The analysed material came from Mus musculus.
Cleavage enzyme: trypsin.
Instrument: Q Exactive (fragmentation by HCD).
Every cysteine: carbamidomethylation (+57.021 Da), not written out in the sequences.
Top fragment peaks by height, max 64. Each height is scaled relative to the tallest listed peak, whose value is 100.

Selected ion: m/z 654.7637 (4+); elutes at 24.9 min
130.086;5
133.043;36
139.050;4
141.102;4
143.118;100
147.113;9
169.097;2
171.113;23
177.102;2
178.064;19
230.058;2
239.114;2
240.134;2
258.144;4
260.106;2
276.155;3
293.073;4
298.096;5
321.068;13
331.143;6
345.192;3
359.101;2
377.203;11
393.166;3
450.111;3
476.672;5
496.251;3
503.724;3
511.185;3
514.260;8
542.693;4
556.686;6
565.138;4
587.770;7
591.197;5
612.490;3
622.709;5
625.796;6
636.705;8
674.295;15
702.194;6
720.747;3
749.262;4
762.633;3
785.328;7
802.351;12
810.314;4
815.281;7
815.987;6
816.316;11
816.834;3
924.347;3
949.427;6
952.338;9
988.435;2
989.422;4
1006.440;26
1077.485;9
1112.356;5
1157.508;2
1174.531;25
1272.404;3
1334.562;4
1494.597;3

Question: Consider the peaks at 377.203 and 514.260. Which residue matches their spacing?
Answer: The distance between the peaks is 137.057, which fits the residue mass of histidine (H), 137.059.

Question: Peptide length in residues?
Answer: Number of residues: 21.

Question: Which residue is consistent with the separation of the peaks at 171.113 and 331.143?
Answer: The separation is 160.030, consistent with cysteine (C) with carbamidomethylation at residue mass 160.031.

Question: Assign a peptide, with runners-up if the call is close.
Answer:
  AVCCEDHIHCCPAGFQCHTEK (firm, 99%)

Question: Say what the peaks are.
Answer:
ion	m/z
y1-NH3	130.086
imm(C(cam))	133.043
internal PA-CO	141.102
a2	143.118
y1	147.113
internal PA	169.097
b2	171.113
internal HT	239.114
y2-H2O	258.144
internal VC	260.106
y2	276.155
internal CC-CO	293.073
internal HC	298.096
internal CC	321.068
b3	331.143
y3	377.203
y6-NH3^2	393.166
internal CCE	450.111
y4-H2O	496.251
y8^2	503.724
y4	514.260
internal CCED	565.138
y10^2	587.770
y5	674.295
y18^3	762.633
y6-NH3	785.328
y6	802.351
y19^3	815.987
y19^3 13C	816.316
y7	949.427
y8-H2O	988.435
y8-NH3	989.422
y8	1006.440
y9	1077.485
y10-NH3	1157.508
y10	1174.531
y11	1334.562
y12	1494.597

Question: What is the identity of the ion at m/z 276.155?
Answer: Ion: y2. m/z: 276.155. Corresponds to the last 2 residues (EK), charge 1+.

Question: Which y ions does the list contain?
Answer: y1, y2, y3, y4, y5, y6, y7, y8, y9, y10, y11, y12, y18 and y19.

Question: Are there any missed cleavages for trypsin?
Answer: None present.